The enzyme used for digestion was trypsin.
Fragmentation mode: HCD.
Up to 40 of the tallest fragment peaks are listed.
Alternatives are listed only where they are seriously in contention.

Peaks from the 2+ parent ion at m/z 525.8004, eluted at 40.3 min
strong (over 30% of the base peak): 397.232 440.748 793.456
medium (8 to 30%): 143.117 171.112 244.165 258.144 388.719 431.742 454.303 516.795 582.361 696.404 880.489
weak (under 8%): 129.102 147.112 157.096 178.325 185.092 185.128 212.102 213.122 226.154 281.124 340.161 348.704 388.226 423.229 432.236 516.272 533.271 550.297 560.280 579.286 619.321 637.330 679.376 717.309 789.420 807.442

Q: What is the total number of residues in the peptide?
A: Residue count: 11.

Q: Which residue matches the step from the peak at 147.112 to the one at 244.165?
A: For a gap of 97.053, the match is proline (P), with residue mass 97.053.

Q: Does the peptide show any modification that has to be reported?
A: No reportable modification.

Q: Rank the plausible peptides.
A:
#1 GLSPNGAPLPK 99%

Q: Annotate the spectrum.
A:
* 129.102 = y1-H2O
* 143.117 = a2
* 147.112 = y1
* 157.096 = internal-SP-CO
* 171.112 = b2
* 185.092 = internal-SP
* 212.102 = internal-PN
* 226.154 = y2-H2O
* 244.165 = y2
* 258.144 = b3
* 340.161 = internal-PNGA
* 348.704 = y7²⁺
* 388.719 = y8-NH3²⁺
* 397.232 = y8²⁺
* 431.742 = y9-H2O²⁺
* 432.236 = y9-NH3²⁺
* 440.748 = y9²⁺
* 454.303 = y4
* 516.795 = prec-H2O²⁺
* 550.297 = internal-PNGAPL
* 579.286 = b7-H2O
* 582.361 = y6
* 679.376 = y7-NH3
* 696.404 = y7
* 789.420 = b9-H2O
* 793.456 = y8
* 807.442 = b9
* 880.489 = y9